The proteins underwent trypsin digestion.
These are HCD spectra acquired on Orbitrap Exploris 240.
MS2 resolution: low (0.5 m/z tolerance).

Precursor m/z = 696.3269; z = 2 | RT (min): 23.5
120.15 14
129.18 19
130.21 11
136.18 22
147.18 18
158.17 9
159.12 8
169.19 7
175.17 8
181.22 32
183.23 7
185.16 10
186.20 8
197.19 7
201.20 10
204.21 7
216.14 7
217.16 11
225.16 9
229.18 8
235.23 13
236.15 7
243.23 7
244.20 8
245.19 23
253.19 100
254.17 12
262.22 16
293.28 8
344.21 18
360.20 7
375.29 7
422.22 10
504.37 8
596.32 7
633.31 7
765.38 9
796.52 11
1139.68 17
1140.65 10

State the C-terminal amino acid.
K, that is, lysine.

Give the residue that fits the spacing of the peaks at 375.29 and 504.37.
The step is 129.08; glutamate (E) has residue mass 129.04 and matches it.

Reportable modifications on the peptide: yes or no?
No, there is none to report.

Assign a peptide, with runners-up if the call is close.
1) HDPFVYEEIDK - almost certain

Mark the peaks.
120.15 immonium F, 129.18 y1-H2O+, 136.18 immonium Y, 147.18 y1+, 225.16 a2+, 235.23 b2-H2O+, 244.20 y2-H2O+, 245.19 y2-NH3+, 253.19 b2+, 262.22 y2+, 375.29 y3+, 504.37 y4+, 596.32 b5+, 633.31 y5+, 796.52 y6+, 1139.68 y9+, 1140.65 y9+ isotope